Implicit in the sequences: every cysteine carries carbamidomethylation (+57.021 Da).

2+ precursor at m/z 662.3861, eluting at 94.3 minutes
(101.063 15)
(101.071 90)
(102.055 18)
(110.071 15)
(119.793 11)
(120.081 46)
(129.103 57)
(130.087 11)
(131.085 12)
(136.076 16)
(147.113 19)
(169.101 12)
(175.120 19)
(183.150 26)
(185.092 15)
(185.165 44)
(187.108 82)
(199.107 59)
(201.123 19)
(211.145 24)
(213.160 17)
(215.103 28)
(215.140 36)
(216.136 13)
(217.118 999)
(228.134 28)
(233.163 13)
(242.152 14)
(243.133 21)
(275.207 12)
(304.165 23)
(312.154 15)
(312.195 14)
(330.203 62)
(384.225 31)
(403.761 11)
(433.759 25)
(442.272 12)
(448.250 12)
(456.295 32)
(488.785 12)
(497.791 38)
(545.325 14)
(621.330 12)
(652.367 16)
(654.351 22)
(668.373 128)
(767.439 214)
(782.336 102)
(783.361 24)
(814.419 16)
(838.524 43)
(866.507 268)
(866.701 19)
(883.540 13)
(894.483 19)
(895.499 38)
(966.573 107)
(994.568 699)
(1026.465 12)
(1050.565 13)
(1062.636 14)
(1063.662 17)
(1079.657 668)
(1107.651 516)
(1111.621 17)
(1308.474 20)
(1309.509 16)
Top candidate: VLSRPDVVQLPT (99%)
Modified residues: none | Elemental formula: C59H102N16O18 | Intensity explained: 84% | Cleavages seen: 7 of 11 | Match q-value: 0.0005 | Species: Saccharomyces cerevisiae | Termini: one end was not made by the enzyme
Fragment matches:
  217.12 y2
  330.20 y3
  1111.62 y10
  213.16 b2
  456.30 b4
  668.37 b6
  767.44 b7
  384.23 b7^2
  866.51 b8
  433.76 b8^2
  994.57 b9
  497.79 b9^2
  1107.65 b10
  102.06 y1-H2O
  199.11 y2-H2O
  312.20 y3-H2O
  488.79 b9-H2O^2
  545.33 b10-H2O^2
  185.17 a2
  966.57 a9
  1079.66 a10
  183.15 internal-LP-CO
  187.11 internal-DV-CO
  201.12 internal-LS
  211.15 internal-LP
  215.10 internal-DV
  228.13 internal-VQ
  242.15 internal-QL
  312.15 internal-PDV
  652.37 internal-PDVVQL
  101.07 imm Q

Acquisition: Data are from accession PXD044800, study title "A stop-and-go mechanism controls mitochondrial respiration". This one is from Saccharomyces cerevisiae. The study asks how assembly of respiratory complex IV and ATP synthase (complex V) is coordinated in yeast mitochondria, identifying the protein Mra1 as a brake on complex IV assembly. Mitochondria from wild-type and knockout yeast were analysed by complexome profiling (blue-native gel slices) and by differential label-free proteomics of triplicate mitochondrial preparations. The protease used was trypsin. Spectrometer: Orbitrap Exploris 480.